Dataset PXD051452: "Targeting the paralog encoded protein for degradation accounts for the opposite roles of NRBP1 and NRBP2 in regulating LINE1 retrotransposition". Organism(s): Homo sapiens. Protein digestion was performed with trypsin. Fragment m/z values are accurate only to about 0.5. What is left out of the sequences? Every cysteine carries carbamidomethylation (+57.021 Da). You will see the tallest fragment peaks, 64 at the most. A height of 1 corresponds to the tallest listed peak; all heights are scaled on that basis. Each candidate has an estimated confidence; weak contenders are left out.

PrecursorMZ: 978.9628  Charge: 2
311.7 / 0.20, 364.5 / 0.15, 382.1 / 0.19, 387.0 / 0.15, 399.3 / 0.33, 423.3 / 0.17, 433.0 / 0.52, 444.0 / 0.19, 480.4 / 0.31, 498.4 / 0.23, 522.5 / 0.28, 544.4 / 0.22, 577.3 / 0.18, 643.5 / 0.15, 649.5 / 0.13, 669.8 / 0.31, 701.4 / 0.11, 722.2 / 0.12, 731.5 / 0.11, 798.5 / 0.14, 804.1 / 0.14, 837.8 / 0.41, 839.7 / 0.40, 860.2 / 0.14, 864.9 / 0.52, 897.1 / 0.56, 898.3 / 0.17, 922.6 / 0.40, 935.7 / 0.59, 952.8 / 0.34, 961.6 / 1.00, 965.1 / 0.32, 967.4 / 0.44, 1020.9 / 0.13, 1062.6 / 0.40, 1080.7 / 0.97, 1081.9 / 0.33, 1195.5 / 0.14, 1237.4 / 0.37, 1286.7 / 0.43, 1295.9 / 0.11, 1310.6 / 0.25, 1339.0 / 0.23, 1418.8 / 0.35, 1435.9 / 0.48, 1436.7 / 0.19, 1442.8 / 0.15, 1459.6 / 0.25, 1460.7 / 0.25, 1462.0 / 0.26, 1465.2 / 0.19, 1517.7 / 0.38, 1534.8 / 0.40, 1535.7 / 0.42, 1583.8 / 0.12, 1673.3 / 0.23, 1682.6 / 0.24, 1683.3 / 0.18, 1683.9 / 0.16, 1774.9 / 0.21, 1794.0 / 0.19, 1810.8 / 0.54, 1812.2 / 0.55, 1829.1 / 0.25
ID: (ac)-GGELVYTDSEARDVFEK
Confidence: 70%
Also possible: none of these (prob. 30%)
Measured neutral mass: 1955.911 Da
Fragment assignments: 1080.7 -> y9, 1810.8 -> b16, 864.9 -> y7, 1435.9 -> b13, 1535.7 -> b14 M+1, 1534.8 -> b14, 399.3 -> b4, 480.4 -> b5-H2O, 522.5 -> y4, 1460.7 -> y12 M+1, 1459.6 -> y12, 498.4 -> b5, 1794.0 -> b16-NH3, 1436.7 -> b13 M+1, 423.3 -> y3, 1442.8 -> y12-NH3, 643.5 -> b6-H2O, 1195.5 -> y10